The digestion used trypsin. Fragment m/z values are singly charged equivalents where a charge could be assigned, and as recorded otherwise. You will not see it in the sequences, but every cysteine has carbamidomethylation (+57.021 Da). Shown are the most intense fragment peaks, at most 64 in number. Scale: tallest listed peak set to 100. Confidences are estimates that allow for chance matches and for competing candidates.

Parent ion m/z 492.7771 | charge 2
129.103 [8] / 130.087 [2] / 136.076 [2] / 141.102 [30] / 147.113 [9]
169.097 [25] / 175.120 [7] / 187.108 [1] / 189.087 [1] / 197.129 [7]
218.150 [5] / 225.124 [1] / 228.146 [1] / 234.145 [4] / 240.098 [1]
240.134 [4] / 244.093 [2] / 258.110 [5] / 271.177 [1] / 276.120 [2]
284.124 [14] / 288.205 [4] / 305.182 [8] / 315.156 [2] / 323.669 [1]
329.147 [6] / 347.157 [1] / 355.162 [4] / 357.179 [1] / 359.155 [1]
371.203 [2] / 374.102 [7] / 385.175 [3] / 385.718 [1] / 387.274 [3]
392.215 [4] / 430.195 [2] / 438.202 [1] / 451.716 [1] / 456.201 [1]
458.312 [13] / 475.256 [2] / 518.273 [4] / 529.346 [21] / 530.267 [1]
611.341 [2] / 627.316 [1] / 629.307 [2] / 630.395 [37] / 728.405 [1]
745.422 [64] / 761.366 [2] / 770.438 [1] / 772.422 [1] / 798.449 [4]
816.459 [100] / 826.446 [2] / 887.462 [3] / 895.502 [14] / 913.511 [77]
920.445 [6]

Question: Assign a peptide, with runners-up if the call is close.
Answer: APADTAAVLR
Confidence: secure, 99%

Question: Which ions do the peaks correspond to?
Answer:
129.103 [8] none / 130.087 [2] none / 136.076 [2] none / 141.102 [30] a2 / 147.113 [9] none
169.097 [25] b2 / 175.120 [7] y1 / 187.108 [1] none / 189.087 [1] none / 197.129 [7] none
218.150 [5] none / 225.124 [1] none / 228.146 [1] none / 234.145 [4] none / 240.098 [1] none
240.134 [4] b3 / 244.093 [2] none / 258.110 [5] none / 271.177 [1] y2-NH3 / 276.120 [2] none
284.124 [14] int PAD / 288.205 [4] y2 / 305.182 [8] none / 315.156 [2] none / 323.669 [1] none
329.147 [6] none / 347.157 [1] none / 355.162 [4] b4 / 357.179 [1] none / 359.155 [1] int ADTA
371.203 [2] none / 374.102 [7] none / 385.175 [3] int PADT / 385.718 [1] none / 387.274 [3] y3
392.215 [4] none / 430.195 [2] none / 438.202 [1] b5-H2O / 451.716 [1] none / 456.201 [1] none
458.312 [13] y4 / 475.256 [2] none / 518.273 [4] none / 529.346 [21] y5 / 530.267 [1] none
611.341 [2] none / 627.316 [1] none / 629.307 [2] none / 630.395 [37] y6 / 728.405 [1] none
745.422 [64] y7 / 761.366 [2] none / 770.438 [1] none / 772.422 [1] none / 798.449 [4] y8-H2O
816.459 [100] y8 / 826.446 [2] none / 887.462 [3] none / 895.502 [14] y9-H2O / 913.511 [77] y9
920.445 [6] none